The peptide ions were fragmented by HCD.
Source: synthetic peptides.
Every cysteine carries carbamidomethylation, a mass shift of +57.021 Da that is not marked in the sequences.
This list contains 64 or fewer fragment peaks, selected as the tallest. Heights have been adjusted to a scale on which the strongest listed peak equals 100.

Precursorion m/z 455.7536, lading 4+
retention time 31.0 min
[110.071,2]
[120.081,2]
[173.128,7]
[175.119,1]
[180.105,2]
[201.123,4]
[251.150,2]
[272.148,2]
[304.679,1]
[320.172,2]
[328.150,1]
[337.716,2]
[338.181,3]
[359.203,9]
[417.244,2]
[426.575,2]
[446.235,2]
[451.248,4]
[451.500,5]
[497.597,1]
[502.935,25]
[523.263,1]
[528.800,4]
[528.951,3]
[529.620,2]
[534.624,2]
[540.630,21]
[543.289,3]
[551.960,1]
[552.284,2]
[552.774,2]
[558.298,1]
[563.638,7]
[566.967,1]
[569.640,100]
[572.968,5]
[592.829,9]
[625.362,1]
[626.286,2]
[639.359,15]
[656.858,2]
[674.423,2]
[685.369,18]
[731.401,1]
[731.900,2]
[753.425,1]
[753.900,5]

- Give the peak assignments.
  110.071 = imm. H, 120.081 = imm. F, 173.128 = a2, 175.119 = y1, 180.105 = y3^2, 201.123 = b2, 251.150 = internal LH, 272.148 = y5^2, 338.181 = b7-18^2, 359.203 = y3, 426.575 = b12^3, 446.235 = y4, 451.248 = prec-18^4, 451.500 = prec-17^4, 502.935 = y14^3, 528.800 = y9^2, 540.630 = y15^3, 543.289 = y5, 569.640 = y16^3, 592.829 = y11^2, 639.359 = b12^2, 656.858 = y12^2, 685.369 = y13^2, 731.401 = b14^2, 731.900 = b14^2 iso1, 753.425 = y7, 753.900 = y14^2

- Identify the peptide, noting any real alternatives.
  LSLHGQGAFRPLPSPSR (99%)